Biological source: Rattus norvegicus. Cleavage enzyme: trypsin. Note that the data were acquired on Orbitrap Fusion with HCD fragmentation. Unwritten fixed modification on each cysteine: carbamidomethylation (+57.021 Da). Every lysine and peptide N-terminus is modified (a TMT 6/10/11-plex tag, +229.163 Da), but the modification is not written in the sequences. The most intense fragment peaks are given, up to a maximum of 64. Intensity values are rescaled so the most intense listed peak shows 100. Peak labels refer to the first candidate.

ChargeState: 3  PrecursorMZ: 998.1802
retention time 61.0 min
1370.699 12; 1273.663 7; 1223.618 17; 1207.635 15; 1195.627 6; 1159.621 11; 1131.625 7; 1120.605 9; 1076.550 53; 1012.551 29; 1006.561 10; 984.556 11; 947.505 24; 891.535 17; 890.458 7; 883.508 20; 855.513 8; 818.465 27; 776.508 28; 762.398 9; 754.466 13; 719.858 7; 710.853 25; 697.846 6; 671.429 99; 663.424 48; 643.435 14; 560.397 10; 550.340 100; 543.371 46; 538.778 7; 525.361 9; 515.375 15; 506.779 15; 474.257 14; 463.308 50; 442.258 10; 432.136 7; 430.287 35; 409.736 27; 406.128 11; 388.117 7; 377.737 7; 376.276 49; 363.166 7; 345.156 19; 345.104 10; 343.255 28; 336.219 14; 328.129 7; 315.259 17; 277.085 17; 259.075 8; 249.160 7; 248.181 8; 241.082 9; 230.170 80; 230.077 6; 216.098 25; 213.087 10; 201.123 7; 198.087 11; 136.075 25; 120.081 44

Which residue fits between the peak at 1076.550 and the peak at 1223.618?
Observed 147.068, residue mass 147.068, matched to phenylalanine (F).

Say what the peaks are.
376.276 is y1 +K, 463.308 is y2 +S, 550.340 is y3 +S, 663.424 is y4 +L, 776.508 is y5 +L, 891.535 is y6 +D, 1006.561 is y7 +D, 1120.605 is y8 +N, 1207.635 is y9 +S, 1370.699 is y10 +Y, 343.255 is b1 +I, 430.287 is b2 +S, 543.371 is b3 +L, 671.429 is b4 +Q, 818.465 is b5 +M(ox), 947.505 is b6 +E, 1076.550 is b7 +E, 1223.618 is b8 +F, 525.361 is b3-H2O, 754.466 is b5-CH4SO, 883.508 is b6-CH4SO, 1012.551 is b7-CH4SO, 1159.621 is b8-CH4SO, 1273.663 is b9-CH4SO, 315.259 is a1, 515.375 is a3, 643.435 is a4, 1195.627 is a8, 198.087 is int(NT-H2O), 201.123 is int(SL), 216.098 is int(NT), 230.077 is int(ND), 259.075 is int(M(ox)E-H2O), 277.085 is int(M(ox)E), 345.104 is int(NDD), 345.156 is int(FNT-H2O), 363.166 is int(FNT), 388.117 is int(M(ox)EE-H2O), 406.128 is int(M(ox)EE), 432.136 is int(SNDD), 120.081 is immonium F, 136.075 is immonium Y, 230.170 is intact tag

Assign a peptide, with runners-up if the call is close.
ISLQM(ox)EEFNTAIYSNDDLLSSK (very strong, 99%)

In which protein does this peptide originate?
Reticulon-4 (Rtn4, Q9JK11), residues 802 to 823.

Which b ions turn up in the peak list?
b1, b2, b3, b4, b5, b6, b7 and b8.

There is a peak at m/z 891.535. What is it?
The signal at m/z 891.535 is annotated y6: the last 6 residues (DLLSSK), charge 1+.

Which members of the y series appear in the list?
y1, y2, y3, y4, y5, y6, y7, y8, y9 and y10.